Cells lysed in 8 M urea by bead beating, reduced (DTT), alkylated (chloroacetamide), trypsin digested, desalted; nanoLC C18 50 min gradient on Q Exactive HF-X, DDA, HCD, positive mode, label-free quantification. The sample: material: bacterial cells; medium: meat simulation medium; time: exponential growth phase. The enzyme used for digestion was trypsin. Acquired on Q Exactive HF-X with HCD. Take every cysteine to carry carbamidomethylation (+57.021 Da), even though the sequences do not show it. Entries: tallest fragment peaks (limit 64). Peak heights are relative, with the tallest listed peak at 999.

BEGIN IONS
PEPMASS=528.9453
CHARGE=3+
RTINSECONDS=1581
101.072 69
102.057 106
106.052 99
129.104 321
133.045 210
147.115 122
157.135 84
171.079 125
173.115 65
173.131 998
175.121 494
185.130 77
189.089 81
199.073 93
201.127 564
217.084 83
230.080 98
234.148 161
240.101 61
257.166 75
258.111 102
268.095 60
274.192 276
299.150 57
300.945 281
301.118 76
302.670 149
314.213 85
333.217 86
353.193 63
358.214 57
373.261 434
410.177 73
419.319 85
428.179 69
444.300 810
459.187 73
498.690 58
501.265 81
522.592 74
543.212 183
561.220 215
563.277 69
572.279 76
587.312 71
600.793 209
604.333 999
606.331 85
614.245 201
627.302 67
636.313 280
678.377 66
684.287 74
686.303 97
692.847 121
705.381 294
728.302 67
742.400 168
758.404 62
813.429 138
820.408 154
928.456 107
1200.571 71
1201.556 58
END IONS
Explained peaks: 147.12 y1, 234.15 y2, 333.22 y3, 742.40 y7, 813.43 y8, 928.46 y9, 572.28 y12++, 1200.57 y13, 600.79 y13++, 636.31 y14++, 692.85 y15++, 201.13 b2, 314.21 b3, 129.10 y1-H2O, 563.28 y12-H2O++, 627.30 y14-H2O++, 173.13 a2, 101.07 immonium Q
Candidate sequences:
* TVIAGGGTDAGSQHVSK | 99%
Mods: none | Calculated monoisotopic mass: 1583.7903 Da | Precursor error: +14.9 ppm | Bond coverage: 10 of 16 | Measured neutral mass: 1583.814 Da | Residues the ladder does not order: T1-V2, G6-T8, G11-H14